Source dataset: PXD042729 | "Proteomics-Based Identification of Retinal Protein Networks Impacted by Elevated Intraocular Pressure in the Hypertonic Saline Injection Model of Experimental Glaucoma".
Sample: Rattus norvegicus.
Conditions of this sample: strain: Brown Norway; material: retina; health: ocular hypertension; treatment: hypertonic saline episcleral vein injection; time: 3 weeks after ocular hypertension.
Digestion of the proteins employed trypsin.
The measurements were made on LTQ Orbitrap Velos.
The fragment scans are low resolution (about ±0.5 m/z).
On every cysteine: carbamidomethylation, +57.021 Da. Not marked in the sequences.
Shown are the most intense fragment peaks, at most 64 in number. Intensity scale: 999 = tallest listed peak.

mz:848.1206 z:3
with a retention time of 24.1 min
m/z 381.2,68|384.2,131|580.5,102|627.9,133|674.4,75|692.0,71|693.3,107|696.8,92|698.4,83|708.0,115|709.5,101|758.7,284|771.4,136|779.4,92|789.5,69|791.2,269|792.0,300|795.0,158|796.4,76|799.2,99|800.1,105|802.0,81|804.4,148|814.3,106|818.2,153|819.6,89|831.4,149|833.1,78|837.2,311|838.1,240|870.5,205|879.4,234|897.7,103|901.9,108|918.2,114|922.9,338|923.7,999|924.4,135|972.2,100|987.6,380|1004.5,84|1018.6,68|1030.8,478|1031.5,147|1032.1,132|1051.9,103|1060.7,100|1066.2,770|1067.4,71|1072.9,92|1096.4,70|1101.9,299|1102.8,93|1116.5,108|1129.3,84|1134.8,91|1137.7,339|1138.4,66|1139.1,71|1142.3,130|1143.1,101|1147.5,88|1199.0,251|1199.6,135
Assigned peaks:
870.5: y7+
692.0: y11++
1030.8: y17++
1066.2: y18++ +A
1101.9: y19++ +A
758.7: y20+++ +A
1031.5: b11+
779.4: b15++
837.2: b16++ +D
1060.7: b20++
1142.3: b21++ +Y
1199.0: b22++ +I
796.4: y6-NH3+
1096.4: y9-NH3+
698.4: y5+ or b8+
922.9: y15++ or b18++
Putative peptide: VAVAAASKPHVEIRQDGDQFYIK 0.99
PTMs: none; Formula: C114H180N32O34; Theoretical neutral mass: 2541.3340 Da; Precursor mass error: +2.4 ppm; Matched intensity: 35%; Backbone bonds with an ion: 11 of 22; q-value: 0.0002; Protein: Cellular retinoic acid-binding protein 1 (Crabp1, P62966); Location: 32-54; Precursor neutral mass: 2541.340 Da; Order taken from the database: V1-V3, S7-V11, I13-Q15, G17-F20